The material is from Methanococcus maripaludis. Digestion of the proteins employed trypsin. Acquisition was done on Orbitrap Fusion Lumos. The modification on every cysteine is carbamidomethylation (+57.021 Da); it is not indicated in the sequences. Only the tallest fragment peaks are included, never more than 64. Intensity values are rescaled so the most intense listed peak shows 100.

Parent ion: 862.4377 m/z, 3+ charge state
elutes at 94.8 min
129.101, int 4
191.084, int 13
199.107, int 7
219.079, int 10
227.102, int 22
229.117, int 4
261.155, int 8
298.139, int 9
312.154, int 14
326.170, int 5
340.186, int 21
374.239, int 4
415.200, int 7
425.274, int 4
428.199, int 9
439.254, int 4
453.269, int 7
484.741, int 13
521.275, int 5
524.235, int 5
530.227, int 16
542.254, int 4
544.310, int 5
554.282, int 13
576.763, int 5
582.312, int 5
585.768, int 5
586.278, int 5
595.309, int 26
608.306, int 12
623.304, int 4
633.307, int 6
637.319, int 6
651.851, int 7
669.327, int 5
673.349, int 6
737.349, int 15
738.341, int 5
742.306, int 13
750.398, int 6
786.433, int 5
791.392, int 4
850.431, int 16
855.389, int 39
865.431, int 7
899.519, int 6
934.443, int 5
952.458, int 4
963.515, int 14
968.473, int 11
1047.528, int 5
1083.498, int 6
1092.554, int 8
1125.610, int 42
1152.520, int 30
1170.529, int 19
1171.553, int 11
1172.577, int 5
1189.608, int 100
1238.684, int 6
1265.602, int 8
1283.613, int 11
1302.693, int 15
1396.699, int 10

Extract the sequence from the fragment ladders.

Precursor (3+) at m/z 862.4377: neutral mass 2584.291 Da.

y-ion series, C-terminus onward, starting at 19.018 (water plus a proton):
y2 261.155: +242.137 = a gap (could be E + L/I, or K + N, in either order)
y3 374.239: +113.084 = L/I
y4 521.275: +147.036 = M(+15.99)
y5 608.306: +87.031 = S
y6 737.349: +129.043 = E
y7 850.431: +113.082 = L/I
y8 963.515: +113.084 = L/I
y9 1092.554: +129.039 = E
y10 1189.608: +97.054 = P
y11 1302.693: +113.085 = L/I
From the last y ion up to MH+: 1282.61 = a gap, not read here

b ions: N-terminus first, starting mass one proton (1.007):
b2 219.079: +218.072 = a gap (could be A + M(+15.99), or M + S, in either order)
b4 415.200: +196.121 = a gap (could be P + V, in either order)
b5 530.227: +115.027 = D
b7 742.306: +212.079 = a gap (could be D + P, in either order)
b8 855.389: +113.083 = L/I
b9 968.473: +113.084 = L/I
b10 1083.498: +115.025 = D
b11 1170.529: +87.031 = S
b12 1283.613: +113.084 = L/I
b13 1396.699: +113.086 = L/I

So far the sequence reads [218.072][196.121]D[212.079]LLDSLLPELLESM[Oxidation]L[242.137], with masses in place of the unread parts. Mass does not tell L from I, so L stands for either.

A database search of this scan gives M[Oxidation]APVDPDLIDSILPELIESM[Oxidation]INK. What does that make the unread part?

218.072: M[Oxidation]A, 218.073 by calculation
196.121: PV, 196.121 by calculation
212.079: PD, 212.080 by calculation
242.137: NK, 242.138 by calculation
Calculated mass 2584.302 Da; observed 2584.291 Da.

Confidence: almost certain
Matched peaks: 261.155 = y2 | 374.239 = y3 | 521.275 = y4 | 608.306 = y5 | 737.349 = y6 | 850.431 = y7 | 963.515 = y8 | 1092.554 = y9 | 1189.608 = y10 | 595.309 = y10^2 | 1302.693 = y11 | 651.851 = y11^2 | 219.079 = b2 | 415.200 = b4 | 530.227 = b5 | 742.306 = b7 | 855.389 = b8 | 968.473 = b9 | 1083.498 = b10 | 1170.529 = b11 | 1283.613 = b12 | 1396.699 = b13 | 129.101 = y1-18 | 544.310 = y5-64 | 673.349 = y6-64 | 786.433 = y7-64 | 899.519 = y8-64 | 1125.610 = y10-64 | 1172.577 = y10-17 | 791.392 = b8-64 | 1152.520 = b11-18 | 1265.602 = b12-18 | 191.084 = a2 | 199.107 = int PE-28 | 227.102 = int PE | 229.117 = int DL | 312.154 = int PVD | 326.170 = int PDL | 340.186 = int LPE | 439.254 = int PDLI | 453.269 = int ILPE | 524.235 = int PVDPD | 554.282 = int PDLID | 582.312 = int PELIE | 637.319 = int PVDPDL